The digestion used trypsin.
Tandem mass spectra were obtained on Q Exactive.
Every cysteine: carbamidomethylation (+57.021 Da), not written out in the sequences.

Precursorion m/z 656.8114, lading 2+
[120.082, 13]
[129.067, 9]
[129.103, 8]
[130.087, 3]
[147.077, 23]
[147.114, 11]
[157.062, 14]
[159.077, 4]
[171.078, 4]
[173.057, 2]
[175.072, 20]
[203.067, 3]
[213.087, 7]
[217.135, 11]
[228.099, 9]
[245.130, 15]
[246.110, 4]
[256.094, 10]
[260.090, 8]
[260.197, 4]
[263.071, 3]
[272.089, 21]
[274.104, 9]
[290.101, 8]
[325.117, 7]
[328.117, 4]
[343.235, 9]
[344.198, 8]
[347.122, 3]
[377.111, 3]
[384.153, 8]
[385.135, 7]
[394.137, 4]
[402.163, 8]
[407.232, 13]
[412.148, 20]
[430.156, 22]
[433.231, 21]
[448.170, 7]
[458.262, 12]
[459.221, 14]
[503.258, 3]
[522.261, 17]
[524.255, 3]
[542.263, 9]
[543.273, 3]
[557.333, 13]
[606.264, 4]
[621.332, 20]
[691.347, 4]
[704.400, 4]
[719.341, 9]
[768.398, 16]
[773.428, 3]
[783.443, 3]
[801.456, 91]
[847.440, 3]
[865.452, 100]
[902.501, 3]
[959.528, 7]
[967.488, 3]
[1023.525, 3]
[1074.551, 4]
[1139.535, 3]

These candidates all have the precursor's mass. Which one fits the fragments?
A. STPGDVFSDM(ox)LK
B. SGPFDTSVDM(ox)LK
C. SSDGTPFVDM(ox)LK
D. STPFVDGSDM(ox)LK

The answer is C.

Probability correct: 0.99
Peak assignments: imm F (120.082), y1-H2O (129.103), y1-NH3 (130.087), a2 (147.077), y1 (147.114), b2-H2O (157.062), internal GT (159.077), internal DG (173.057), b2 (175.072), internal SD (203.067), internal PF-CO (217.135), internal PF (245.130), internal DGT-H2O (256.094), internal SDG (260.090), y2 (260.197), internal DM(ox) (263.071), b3-H2O (272.089), internal DGT (274.104), b3 (290.101), y3-CH4SO (343.235), internal PFV (344.198), b4 (347.122), y3 (407.232), b5-H2O (430.156), y7(2+) (433.231), b5 (448.170), y4-CH4SO (458.262), y9-H2O(2+) (503.258), y4 (522.261), y5-CH4SO (557.333), internal PFVDM(ox) (606.264), y5 (621.332), y6-CH4SO (704.400), y6 (768.398), y7-CH4SO (801.456), y7-H2O (847.440), y7 (865.452), y8-CH4SO (902.501), y9-CH4SO (959.528), y9 (1023.525), y10-CH4SO (1074.551)